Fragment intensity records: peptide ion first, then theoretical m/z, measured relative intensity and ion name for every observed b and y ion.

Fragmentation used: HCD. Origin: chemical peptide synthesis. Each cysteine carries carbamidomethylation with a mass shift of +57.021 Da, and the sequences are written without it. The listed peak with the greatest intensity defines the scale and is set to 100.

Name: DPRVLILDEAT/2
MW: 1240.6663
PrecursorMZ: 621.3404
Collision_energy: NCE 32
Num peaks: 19
120.0655 26 y1
191.1026 20 y2
291.1739 2 b5++
320.1452 1 y3
347.7159 5 b6++
369.1881 2 b3
404.2580 12 b7++
435.1722 1 y4
461.7715 12 b8++
468.2565 3 b4
526.2928 3 b9++
548.2562 1 y5
561.8113 1 b10++
581.3406 22 b5
694.4246 44 b6
807.5087 100 b7
922.5356 34 b8
1051.5782 27 b9
1122.6154 5 b10

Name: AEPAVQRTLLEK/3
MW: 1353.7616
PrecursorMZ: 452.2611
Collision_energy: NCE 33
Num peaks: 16
147.1128 41 y1
201.0870 43 b2
276.1554 18 y2
380.2398 1 y6++
389.2395 11 y3
444.2691 9 y7++
493.8033 30 y8++
502.3235 3 y4
529.3218 63 y9++
577.8482 100 y10++
603.3712 3 y5
642.3695 1 y11++
759.4723 7 y6
887.5309 15 y7
986.5993 18 y8
1057.6365 18 y9

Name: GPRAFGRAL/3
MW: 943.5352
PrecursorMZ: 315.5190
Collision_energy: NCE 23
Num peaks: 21
132.1019 2 y1
155.0815 2 b2
156.0949 5 b3++
191.6135 2 b4++
203.1390 2 y2
208.6344 1 y4++
265.1477 3 b5++
282.1686 3 y5++
311.1826 11 b3
317.6872 1 y6++
359.2401 4 y3
371.7090 10 b7++
382.2197 10 b4
395.7378 54 y7++
407.2275 5 b8++
416.2616 100 y4
444.2641 51 y8++
529.2881 1 b5
563.3300 15 y5
586.3096 1 b6
634.3671 3 y6

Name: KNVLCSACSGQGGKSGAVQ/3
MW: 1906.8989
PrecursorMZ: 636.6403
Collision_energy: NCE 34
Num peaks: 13
147.0764 100 y1
246.1448 8 y2
342.2136 7 b3
387.2024 2 b7++
455.2976 7 b4
615.3283 5 b5
646.3519 5 y7
702.3604 6 b6
703.3734 18 y8
773.3975 13 b7
831.8879 9 b17++
888.4534 4 y10
933.4281 4 b8

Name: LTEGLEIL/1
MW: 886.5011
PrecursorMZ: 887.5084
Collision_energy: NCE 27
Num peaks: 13
132.1019 2 y1
215.1390 7 b2
245.1860 5 y2
344.1816 4 b3
374.2286 4 y3
401.2031 27 b4
487.3126 2 y4
514.2871 34 b5
544.3341 3 y5
643.3297 100 b6
673.3767 8 y6
756.4138 52 b7
774.4244 2 y7

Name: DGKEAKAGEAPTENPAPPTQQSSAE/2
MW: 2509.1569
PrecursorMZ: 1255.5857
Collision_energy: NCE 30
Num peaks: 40
148.0604 1 y1
219.0975 1 y2
301.1506 1 b3
306.1296 1 y3
393.1616 1 y4
430.1932 3 b4
501.2303 4 b5
521.2202 3 y5
629.3253 4 b6
649.2787 2 y6
699.8284 1 b14++
700.3624 4 b7
750.3264 1 y7
757.3839 1 b8
783.8734 1 b16++
832.3997 1 b17++
847.3792 6 y8
880.9261 1 b18++
886.4265 6 b9
931.4500 1 b19++
944.4319 100 y9
957.4636 13 b10
995.4792 1 b20++
1005.4742 1 y20++
1015.4691 2 y10
1040.9927 1 y21++
1054.5164 1 b11
1059.5085 3 b21++
1103.0245 2 b22++
1105.5140 1 y22++
1112.5219 9 y11
1146.5405 1 b23++
1155.5641 1 b12
1169.5615 1 y23++
1182.0591 2 b24++
1198.0723 2 y24++
1226.5648 3 y12
1284.6067 3 b13
1398.6495 3 b14
1566.7395 1 b16

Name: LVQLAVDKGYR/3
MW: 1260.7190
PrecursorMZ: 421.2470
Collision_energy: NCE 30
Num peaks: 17
175.1190 24 y1
213.1598 44 b2
262.1530 7 y4++
319.6665 10 y5++
338.1823 5 y2
341.2183 16 b3
369.2007 25 y6++
395.2037 32 y3
404.7192 55 y7++
461.2613 70 y8++
523.2987 57 y4
525.2905 100 y9++
574.8248 88 y10++
638.3256 67 y5
737.3940 44 y6
808.4312 88 y7
921.5153 35 y8

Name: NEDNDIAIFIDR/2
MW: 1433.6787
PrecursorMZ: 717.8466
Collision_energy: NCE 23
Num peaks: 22
175.1190 7 y1
244.0928 41 b2
290.1459 21 y2
359.1198 12 b3
403.2299 22 y3
473.1627 8 b4
550.2984 100 y4
588.1896 23 b5
596.3038 1 y10++
660.8251 3 y11++
663.3824 39 y5
701.2737 16 b6
734.4196 100 y6
772.3108 12 b7
847.5036 26 y7
885.3948 14 b8
962.5306 17 y8
1032.4633 5 b9
1076.5735 20 y9
1145.5474 3 b10
1191.6005 51 y10
1320.6431 1 y11

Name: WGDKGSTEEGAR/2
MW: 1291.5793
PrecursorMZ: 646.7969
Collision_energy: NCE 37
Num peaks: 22
175.1190 10 y1
244.1080 2 b2
246.1561 1 y2
303.1775 16 y3
359.1350 4 b3
432.2201 13 y4
467.7331 14 y9++
487.2299 1 b4
525.2465 5 y10++
544.2514 3 b5
553.7573 12 y11++
561.2627 7 y5
631.2834 1 b6
662.3104 13 y6
732.3311 1 b7
749.3424 23 y7
806.3639 100 y8
861.3737 1 b8
934.4589 14 y9
990.4163 1 b9
1049.4858 8 y10
1106.5072 16 y11